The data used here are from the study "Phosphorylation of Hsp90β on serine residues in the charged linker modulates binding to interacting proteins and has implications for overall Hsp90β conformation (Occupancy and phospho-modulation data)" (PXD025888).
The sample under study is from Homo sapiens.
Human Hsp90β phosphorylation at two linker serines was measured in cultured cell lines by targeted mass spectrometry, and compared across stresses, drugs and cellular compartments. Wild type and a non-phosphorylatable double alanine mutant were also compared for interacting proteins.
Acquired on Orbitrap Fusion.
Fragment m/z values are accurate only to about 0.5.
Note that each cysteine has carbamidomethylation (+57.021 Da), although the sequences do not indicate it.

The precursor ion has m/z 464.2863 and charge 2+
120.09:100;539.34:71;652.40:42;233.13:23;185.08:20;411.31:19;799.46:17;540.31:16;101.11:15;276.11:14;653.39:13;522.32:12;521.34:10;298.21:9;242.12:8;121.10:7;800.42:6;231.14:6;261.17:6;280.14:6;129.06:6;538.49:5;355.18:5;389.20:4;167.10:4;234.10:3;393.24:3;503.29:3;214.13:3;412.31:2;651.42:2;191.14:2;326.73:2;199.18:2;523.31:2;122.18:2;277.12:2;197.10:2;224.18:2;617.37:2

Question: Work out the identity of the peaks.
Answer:
185.08	y1 +R(+10.01)
298.21	y2 +L
411.31	y3 +L
539.34	y4 +Q
652.40	y5 +I
326.73	y5++
799.46	y6 +F
129.06	b2 +GA
276.11	b3 +F
389.20	b4 +I
167.10	y1-H2O
280.14	y2-H2O
393.24	y3-H2O
521.34	y4-H2O
522.32	y4-NH3
101.11	a2
120.09	imm F
412.31	y3 isotope
523.31	y4-NH3 isotope
540.31	y4 isotope
653.39	y5 isotope
800.42	y6 isotope

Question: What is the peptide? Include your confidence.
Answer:
  GAFIQLLR(+10.01) 0.99

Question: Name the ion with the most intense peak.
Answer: Peak m/z 120.09 -> imm F: the immonium ion of phenylalanine.